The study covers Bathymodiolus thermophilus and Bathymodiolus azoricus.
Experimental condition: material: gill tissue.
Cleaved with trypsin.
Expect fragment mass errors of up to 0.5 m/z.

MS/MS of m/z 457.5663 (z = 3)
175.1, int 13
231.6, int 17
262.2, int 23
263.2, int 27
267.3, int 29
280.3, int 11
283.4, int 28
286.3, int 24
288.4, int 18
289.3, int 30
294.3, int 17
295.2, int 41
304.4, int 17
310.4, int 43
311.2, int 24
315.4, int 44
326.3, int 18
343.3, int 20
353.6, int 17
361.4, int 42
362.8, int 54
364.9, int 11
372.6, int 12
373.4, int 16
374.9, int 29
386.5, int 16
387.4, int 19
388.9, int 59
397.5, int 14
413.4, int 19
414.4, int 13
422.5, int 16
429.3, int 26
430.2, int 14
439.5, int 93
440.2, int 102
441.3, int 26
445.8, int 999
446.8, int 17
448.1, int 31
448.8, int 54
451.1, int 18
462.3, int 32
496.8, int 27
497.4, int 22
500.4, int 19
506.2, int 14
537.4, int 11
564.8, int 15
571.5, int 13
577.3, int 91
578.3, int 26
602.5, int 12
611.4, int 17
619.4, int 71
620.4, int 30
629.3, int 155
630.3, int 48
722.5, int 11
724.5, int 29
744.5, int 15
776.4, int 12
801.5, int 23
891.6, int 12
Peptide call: EIKFEFDTVDK
How sure: 99%
Elemental formula: C63H95N13O21; Monoisotopic mass: 1369.6765 Da; Error: +0.4 ppm; Explained intensity: 18%; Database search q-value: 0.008
Annotation: 262.2 is y2, 361.4 is y3, 462.3 is y4, 577.3 is y5, 289.3 is y5^2+, 724.5 is y6, 362.8 is y6^2+, 629.3 is b5-18, 578.3 is y5 isotope, 630.3 is b5-18 isotope